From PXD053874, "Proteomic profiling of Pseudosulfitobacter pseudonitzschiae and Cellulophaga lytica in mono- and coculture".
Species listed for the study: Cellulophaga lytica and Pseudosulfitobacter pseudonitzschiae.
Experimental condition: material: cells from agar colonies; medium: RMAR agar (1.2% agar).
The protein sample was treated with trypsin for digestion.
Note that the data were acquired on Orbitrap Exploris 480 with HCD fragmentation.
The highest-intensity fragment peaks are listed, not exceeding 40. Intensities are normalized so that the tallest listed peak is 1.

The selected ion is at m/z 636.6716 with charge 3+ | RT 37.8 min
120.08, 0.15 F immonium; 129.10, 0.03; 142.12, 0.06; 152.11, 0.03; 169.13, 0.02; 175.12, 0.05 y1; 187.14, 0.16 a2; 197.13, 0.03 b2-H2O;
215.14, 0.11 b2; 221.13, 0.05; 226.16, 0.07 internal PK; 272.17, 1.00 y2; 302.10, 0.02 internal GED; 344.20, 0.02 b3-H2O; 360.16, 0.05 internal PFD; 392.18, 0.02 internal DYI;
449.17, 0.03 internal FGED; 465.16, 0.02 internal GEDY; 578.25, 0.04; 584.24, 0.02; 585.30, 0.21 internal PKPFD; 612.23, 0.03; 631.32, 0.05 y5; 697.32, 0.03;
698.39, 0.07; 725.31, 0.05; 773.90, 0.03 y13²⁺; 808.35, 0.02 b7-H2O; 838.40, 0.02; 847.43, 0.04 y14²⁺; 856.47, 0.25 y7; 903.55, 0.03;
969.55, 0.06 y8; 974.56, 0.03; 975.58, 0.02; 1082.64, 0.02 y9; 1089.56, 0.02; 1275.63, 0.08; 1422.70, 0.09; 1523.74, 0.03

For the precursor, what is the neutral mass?
1906.993 Da, i.e. (m/z − 1.00728) × 3.

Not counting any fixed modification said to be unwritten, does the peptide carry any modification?
The answer is no.

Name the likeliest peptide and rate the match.
LTFGEDYIIPKPFDPR
Certainty: 99%

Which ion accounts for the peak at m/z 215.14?
Ion: b2. m/z: 215.14. Corresponds to the first 2 residues (LT), charge 1+.

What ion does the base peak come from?
The m/z 272.17 peak is y2, meaning the last 2 residues (PR), charge 1+.